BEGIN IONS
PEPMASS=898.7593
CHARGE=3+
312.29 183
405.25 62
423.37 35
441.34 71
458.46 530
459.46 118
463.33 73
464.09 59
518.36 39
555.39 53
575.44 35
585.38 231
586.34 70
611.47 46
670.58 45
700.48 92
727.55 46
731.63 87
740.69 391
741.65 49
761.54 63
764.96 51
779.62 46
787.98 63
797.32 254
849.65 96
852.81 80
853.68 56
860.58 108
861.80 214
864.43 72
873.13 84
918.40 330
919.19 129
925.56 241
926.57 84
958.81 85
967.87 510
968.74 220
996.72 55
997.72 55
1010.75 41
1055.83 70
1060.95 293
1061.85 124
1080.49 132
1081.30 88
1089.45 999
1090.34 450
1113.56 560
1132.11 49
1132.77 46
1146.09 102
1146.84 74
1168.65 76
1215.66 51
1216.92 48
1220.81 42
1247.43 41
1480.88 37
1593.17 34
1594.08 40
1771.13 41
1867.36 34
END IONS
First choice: DSSDIGWVLELPKEEAPQN[Deamidated]GTDHR, 0.95
Mods: deamidation on N19 | Elemental formula: C115H176N32O43 | Share of listed intensity explained: 56% | Backbone bonds with an ion: 12 of 23 | From protein: Protein FAM83G (FAM83G, A6ND36) | Location: 519-542 | Residues the ladder does not order: D1-D4, P12-A16, P17-Q18, G20-D22, H23-R24
Ion assignments:
y2: 312.29
y5: 585.38
y6: 700.48
y8: 925.56
y8^2+: 463.33
y13^2+: 740.69
y14^2+: 797.32
y15^2+: 861.80
y16^2+: 918.40
y17^2+: 967.87
y18^2+: 1060.95
y19^2+: 1089.45
b4: 405.25
b5: 518.36
b6: 575.44
b7: 761.54
b8: 860.58
b11: 1215.66
b19^2+: 1055.83
y13-H2O^2+: 731.63
y14-H2O^2+: 787.98
y15-H2O^2+: 852.81
y17-H2O^2+: 958.81
y19-H2O^2+ or y19-NH3^2+: 1080.49
y5 isotope: 586.34
y8 isotope: 926.57

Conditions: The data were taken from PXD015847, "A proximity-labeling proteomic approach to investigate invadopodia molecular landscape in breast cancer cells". Taxonomy: Homo sapiens. Recorded for this sample: strain: MDA-MB-231; material: cells; extract: avidin pulldown of biotinylated proteins. The digestion used trypsin. Measured on LTQ Orbitrap Velos. MS2 resolution: low (0.5 m/z tolerance).